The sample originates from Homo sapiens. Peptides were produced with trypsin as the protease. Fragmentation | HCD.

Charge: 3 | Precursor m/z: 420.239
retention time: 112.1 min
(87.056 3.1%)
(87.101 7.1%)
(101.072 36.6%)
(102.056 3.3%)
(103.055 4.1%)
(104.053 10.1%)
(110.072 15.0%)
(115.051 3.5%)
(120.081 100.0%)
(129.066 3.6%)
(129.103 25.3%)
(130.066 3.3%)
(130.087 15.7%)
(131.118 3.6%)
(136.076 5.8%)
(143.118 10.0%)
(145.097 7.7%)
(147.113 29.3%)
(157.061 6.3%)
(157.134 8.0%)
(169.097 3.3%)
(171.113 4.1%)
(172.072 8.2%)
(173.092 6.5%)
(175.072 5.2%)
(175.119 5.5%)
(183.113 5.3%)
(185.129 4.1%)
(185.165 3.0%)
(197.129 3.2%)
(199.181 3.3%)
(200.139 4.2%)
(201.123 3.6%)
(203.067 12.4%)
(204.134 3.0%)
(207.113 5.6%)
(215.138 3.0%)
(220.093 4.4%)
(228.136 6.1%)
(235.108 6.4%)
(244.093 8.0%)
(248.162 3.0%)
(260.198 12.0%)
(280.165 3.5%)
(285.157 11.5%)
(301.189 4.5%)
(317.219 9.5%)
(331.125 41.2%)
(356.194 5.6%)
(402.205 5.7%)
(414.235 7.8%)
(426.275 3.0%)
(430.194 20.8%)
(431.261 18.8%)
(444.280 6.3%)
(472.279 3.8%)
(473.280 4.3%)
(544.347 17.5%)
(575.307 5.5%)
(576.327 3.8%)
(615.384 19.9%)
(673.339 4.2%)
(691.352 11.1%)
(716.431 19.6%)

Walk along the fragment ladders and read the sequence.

Precursor: m/z 420.239; charge: 3+; neutral mass: 1257.695 Da.

For the y series, read from the C-terminus and start from water plus a proton (19.018):
y1 147.113: +128.095 = K
y2 260.198: +113.085 = L/I
y3 317.219: +57.021 = G
y4 431.261: +114.042 = N
y5 544.347: +113.086 = L/I
y6 615.384: +71.037 = A
y7 716.431: +101.047 = T
End of the y ladder to MH+: 542.27 = a gap that this step does not resolve

b-ion series, N-terminus onward, starting at 1.007 (a proton):
b2 203.067: +202.060 = a gap, perhaps A + M, or D + S
b3 331.125: +128.058 = Q
b4 430.194: +99.069 = V

Joining the ladders at b 430.194 and y 716.431: 113.08 = L/I

Sequence with mass gaps: (202.060 Da)QVLTALNGLK. Each L may be isoleucine.

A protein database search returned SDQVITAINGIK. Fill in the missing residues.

202.060 Da is SD, whose residues add up to 202.059.
Peptide mass: 1257.693 Da (calculated).

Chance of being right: 99%
Peak labels: 87.056: immonium N, 101.072: immonium Q, 129.103: y(1)-H2O, 130.087: y(1)-NH3, 147.113: y(1), 175.072: a(2), 203.067: b(2), 260.198: y(2), 285.157: internal ING, 317.219: y(3), 331.125: b(3), 356.194: internal AING, 414.235: precursor-H2O+++, 430.194: b(4), 431.261: y(4), 544.347: y(5), 615.384: y(6), 716.431: y(7)